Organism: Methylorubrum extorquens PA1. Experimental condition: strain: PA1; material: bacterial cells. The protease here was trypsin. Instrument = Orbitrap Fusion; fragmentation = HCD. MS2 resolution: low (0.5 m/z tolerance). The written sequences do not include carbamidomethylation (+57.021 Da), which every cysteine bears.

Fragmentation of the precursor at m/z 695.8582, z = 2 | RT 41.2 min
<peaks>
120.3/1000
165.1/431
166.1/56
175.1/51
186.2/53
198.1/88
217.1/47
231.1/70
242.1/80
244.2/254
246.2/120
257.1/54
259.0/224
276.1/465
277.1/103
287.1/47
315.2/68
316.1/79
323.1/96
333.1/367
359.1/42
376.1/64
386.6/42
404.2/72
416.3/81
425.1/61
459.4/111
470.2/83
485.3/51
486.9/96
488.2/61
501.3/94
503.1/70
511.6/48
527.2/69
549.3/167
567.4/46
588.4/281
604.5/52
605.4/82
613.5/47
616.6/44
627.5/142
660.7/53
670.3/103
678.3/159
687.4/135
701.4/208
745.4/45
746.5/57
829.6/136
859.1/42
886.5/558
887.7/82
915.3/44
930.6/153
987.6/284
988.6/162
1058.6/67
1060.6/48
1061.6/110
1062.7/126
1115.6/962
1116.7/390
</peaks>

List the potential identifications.
FQGATGQLENVAR (99%)

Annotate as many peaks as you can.
  175.1 y1
  246.2 y2
  459.4 y4
  588.4 y5
  701.4 y6
  829.6 y7
  886.5 y8
  987.6 y9
  1058.6 y10
  1115.6 y11
  276.1 b2
  333.1 b3
  404.2 b4
  485.3 y9-H2O++
  549.3 y11-H2O++
  315.2 b3-H2O
  316.1 b3-NH3
  488.2 b5-NH3
  887.7 y8 13C
  988.6 y9 13C
  1116.7 y11 13C